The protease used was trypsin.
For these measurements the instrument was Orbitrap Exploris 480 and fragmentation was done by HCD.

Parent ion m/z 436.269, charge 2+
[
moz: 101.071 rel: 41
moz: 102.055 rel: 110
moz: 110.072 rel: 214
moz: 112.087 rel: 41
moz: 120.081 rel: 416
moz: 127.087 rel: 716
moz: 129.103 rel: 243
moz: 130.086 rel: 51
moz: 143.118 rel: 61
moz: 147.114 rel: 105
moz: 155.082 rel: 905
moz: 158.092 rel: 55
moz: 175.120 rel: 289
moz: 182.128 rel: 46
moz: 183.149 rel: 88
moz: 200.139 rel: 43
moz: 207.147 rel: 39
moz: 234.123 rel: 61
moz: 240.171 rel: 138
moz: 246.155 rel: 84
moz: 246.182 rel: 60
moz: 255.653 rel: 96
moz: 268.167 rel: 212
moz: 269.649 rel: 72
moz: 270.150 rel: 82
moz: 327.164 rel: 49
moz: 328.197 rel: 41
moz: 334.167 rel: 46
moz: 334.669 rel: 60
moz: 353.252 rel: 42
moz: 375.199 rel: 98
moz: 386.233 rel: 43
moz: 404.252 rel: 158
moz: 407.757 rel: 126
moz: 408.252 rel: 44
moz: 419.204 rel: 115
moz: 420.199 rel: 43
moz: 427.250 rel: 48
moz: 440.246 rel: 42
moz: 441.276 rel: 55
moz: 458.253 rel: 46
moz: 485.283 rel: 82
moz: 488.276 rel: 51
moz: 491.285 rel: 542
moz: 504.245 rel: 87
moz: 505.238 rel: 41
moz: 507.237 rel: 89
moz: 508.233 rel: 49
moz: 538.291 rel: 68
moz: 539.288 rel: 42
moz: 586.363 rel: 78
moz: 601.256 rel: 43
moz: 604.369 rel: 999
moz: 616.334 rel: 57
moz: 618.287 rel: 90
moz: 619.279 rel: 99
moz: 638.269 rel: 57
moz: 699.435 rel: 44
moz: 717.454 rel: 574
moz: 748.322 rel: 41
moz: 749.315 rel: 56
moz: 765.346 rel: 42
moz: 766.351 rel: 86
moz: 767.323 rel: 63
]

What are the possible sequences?
GPILSGTVK - almost certain, 99%

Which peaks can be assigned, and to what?
y1 at 147.114, y2 at 246.182, y4 at 404.252, y5 at 491.285, y6 at 604.369, y7 at 717.454, y8 2+ at 407.757, b2 at 155.082, b3 at 268.167, y1-H2O at 129.103, y1-NH3 at 130.086, y6-H2O at 586.363, a2 at 127.087, a3 at 240.171
Another precursor seems to contribute: AKQIVFNEEAR, 3+, precursor 435.57. Ions: y1 at 175.120, b2 at 200.139, y2 at 246.155, b3 at 328.197, y3 at 375.199, y4 at 504.245, y5 at 618.287